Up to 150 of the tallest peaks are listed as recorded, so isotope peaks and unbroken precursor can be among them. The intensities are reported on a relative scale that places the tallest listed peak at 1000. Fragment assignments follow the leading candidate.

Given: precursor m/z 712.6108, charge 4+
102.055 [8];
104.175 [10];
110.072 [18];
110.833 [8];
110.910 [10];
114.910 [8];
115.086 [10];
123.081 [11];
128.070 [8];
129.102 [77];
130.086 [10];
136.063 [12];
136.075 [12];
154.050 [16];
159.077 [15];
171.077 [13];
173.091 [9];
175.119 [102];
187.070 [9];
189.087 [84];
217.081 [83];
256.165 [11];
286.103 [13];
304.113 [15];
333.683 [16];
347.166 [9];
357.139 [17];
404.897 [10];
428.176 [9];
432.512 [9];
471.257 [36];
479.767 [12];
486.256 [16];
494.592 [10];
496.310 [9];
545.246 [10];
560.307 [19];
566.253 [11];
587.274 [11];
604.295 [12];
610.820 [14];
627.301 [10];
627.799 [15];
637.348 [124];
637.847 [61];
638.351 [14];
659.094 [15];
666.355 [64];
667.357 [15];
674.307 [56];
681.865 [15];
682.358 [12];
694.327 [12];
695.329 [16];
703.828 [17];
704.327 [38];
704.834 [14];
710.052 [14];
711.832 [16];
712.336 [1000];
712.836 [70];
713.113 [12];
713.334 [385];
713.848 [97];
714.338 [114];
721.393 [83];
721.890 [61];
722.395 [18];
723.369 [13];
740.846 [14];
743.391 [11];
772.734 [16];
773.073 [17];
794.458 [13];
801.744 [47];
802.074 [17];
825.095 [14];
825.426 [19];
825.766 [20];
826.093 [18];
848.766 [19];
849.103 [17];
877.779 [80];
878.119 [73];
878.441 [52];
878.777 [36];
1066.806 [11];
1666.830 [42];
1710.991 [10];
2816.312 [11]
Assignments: {"666.355": "y6", "333.683": "y6(2+)", "794.458": "y7", "560.307": "y10(2+)", "637.348": "y12(2+)", "721.393": "y14(2+)", "743.391": "y21(3+)", "825.095": "y24(3+)", "848.766": "y25(3+)", "877.779": "y26(3+)", "217.081": "b2", "304.113": "b3", "703.828": "b14(2+)", "286.103": "b3-H2O", "357.139": "b4-H2O", "428.176": "b5-H2O", "189.087": "a2", "159.077": "internal SA", "102.055": "imm(E)", "637.847": "y12(2+) 13C", "638.351": "y12(2+) 13C2", "667.357": "y6 13C", "721.890": "y14(2+) 13C", "722.395": "y14(2+) 13C2", "825.426": "y24(3+) 13C", "825.766": "y24(3+) 13C2", "849.103": "y25(3+) 13C", "878.119": "y26(3+) 13C"}
Top hit: SESAASSTGKEDKQPAPGPVEKPPREPA (prob. 90%)
Calculated monoisotopic mass: 2846.4046 Da | Error: +3.3 ppm | Matched intensity: 27% | Measured neutral mass: 2846.414 Da | Residues the ladder does not order: S1-E2, A5-S7, T8-Q14, P15-A16, P17-G18, P19-E21, P23-A28

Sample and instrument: Species of origin: Homo sapiens. Sample details: strain: primary erythroid progenitor (CFU-E) cells; material: whole cell lysate; clinical group: healthy donor; treatment: unstimulated, growth factor deprived; method: label-free LC-MS/MS, Q Exactive. Fragmented using HCD.